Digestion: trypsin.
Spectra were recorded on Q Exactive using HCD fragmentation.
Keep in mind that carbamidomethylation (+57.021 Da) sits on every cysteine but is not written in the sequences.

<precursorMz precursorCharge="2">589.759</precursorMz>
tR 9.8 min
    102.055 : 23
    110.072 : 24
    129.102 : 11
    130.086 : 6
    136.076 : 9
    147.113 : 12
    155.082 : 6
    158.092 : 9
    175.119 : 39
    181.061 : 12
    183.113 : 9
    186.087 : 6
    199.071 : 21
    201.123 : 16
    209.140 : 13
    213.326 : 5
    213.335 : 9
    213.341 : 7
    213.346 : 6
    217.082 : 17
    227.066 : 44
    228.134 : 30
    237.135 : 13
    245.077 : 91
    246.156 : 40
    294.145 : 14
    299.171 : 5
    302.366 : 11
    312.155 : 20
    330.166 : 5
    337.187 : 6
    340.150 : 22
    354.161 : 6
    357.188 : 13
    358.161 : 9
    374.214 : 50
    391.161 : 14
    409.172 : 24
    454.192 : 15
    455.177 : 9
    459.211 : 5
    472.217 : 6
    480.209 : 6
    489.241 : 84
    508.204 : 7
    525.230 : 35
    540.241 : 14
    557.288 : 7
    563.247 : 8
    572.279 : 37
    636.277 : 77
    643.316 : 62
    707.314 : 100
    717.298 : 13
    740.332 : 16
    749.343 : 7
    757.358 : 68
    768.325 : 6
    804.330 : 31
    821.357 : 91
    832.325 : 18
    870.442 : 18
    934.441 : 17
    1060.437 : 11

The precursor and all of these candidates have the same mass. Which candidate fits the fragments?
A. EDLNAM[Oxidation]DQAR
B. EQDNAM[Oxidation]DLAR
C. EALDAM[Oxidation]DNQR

Select A (EDLNAM[Oxidation]DQAR). How many b and y ions match? 11 for A, 3 for B and 3 for C.

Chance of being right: 99%
Peak assignments:
a1	102.055
y1-NH3	158.092
y1	175.119
int(NA)	186.087
a2	217.082
b2-H2O	227.066
int(LN)	228.134
b2	245.077
y2	246.156
int(LNA)	299.171
a3	330.166
b3-H2O	340.150
y6++	354.161
y3-NH3	357.188
b3	358.161
y3	374.214
b4-H2O	454.192
b4-NH3	455.177
y8-NH3++	459.211
y4-NH3	472.217
y4	489.241
y5-CH4SO	572.279
y5	636.277
y6-CH4SO	643.316
y6	707.314
y7-CH4SO	757.358
y7-NH3	804.330
y7	821.357
y8-CH4SO	870.442
y8	934.441